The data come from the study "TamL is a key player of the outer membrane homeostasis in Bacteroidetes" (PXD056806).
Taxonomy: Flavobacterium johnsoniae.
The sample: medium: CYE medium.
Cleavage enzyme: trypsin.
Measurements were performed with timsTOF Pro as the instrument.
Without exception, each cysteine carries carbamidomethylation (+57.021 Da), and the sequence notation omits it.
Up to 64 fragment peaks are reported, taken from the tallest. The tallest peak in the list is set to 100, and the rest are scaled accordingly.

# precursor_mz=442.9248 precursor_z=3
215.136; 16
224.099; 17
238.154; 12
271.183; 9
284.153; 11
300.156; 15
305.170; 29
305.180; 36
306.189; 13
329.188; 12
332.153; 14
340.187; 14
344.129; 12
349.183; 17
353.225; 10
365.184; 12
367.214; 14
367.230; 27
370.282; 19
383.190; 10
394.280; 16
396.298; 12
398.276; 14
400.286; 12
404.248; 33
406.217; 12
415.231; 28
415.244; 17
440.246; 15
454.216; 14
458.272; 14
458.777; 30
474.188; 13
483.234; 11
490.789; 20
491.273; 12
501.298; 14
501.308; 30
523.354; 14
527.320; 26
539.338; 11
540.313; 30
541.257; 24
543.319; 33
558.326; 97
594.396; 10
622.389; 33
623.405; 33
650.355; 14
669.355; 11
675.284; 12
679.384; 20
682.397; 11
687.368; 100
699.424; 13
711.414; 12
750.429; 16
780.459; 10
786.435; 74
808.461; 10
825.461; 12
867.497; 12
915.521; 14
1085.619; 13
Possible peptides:
#1 ELGLKVEGPVSAK (99%)
Mods: none; Monoisotopic mass: 1325.7555 Da; Precursor error: -2.2 ppm; Intensity explained: 38%; Source protein: Periplasmic chaperone PpiD (SAMN05444388_101527, A0A1M6QR55); Protein's organism: Flavobacterium johnsoniae; Observed mass: 1325.753 Da; Order not fixed by the main ion series: E1-G3, L4-K5, S11-K13
Marked peaks:
215.136; 16 a2
224.099; 17 ?
238.154; 12 ?
271.183; 9 ?
284.153; 11 ?
300.156; 15 b3
305.170; 29 ?
305.180; 36 y3
306.189; 13 ?
329.188; 12 ?
332.153; 14 ?
340.187; 14 ?
344.129; 12 ?
349.183; 17 ?
353.225; 10 ?
365.184; 12 ?
367.214; 14 ?
367.230; 27 ?
370.282; 19 ?
383.190; 10 VEGP internal
394.280; 16 ?
396.298; 12 ?
398.276; 14 GLKV internal
400.286; 12 ?
404.248; 33 y4
406.217; 12 ?
415.231; 28 ?
415.244; 17 ?
440.246; 15 ?
454.216; 14 ?
458.272; 14 ?
458.777; 30 ?
474.188; 13 ?
483.234; 11 ?
490.789; 20 ?
491.273; 12 ?
501.298; 14 y5
501.308; 30 ?
523.354; 14 ?
527.320; 26 ?
539.338; 11 ?
540.313; 30 y6-H2O
541.257; 24 ?
543.319; 33 ?
558.326; 97 y6
594.396; 10 ?
622.389; 33 b6-H2O
623.405; 33 ?
650.355; 14 ?
669.355; 11 y7-H2O
675.284; 12 ?
679.384; 20 ?
682.397; 11 ?
687.368; 100 y7
699.424; 13 ?
711.414; 12 ?
750.429; 16 ?
780.459; 10 ?
786.435; 74 y8
808.461; 10 b8-H2O
825.461; 12 ?
867.497; 12 ?
915.521; 14 ?
1085.619; 13 ?